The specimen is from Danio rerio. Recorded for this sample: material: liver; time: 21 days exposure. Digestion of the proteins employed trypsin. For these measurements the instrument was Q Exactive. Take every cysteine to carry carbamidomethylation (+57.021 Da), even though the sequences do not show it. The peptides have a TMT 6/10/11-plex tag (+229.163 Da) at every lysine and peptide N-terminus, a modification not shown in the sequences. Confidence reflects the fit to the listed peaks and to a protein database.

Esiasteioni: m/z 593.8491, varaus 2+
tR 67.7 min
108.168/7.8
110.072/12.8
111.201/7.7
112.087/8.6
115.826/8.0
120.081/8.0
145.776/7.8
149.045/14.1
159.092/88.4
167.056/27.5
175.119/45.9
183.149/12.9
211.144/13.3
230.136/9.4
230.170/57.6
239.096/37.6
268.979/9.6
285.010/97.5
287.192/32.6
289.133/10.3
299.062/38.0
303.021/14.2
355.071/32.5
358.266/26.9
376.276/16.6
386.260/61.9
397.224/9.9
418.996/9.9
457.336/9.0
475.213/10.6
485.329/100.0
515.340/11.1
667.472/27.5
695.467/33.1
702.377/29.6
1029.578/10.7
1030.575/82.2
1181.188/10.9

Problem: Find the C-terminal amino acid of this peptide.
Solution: Arginine, R.

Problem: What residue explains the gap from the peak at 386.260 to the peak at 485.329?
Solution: Measured gap 99.069 versus residue mass 99.068: a match to valine (V).

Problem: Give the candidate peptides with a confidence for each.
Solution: GVVPLWMR
Estimated probability: 98%

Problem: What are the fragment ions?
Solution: 112.087 is imm R-NH3, 159.092 is imm W, 175.119 is y1, 183.149 is internal PL-CO, 211.144 is internal PL, 230.170 is tag ion, 287.192 is b1, 289.133 is y2-NH3, 358.266 is a2, 386.260 is b2, 397.224 is internal PLW, 457.336 is a3, 475.213 is y3-NH3, 485.329 is b3, 667.472 is a5, 695.467 is b5, 702.377 is y5

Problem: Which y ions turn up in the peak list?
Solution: y1 and y5.

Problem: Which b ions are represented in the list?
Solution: b1, b2, b3 and b5.

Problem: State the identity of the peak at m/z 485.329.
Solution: That's b3 at m/z 485.329, in other words the first 3 residues (GVV), charge 1+.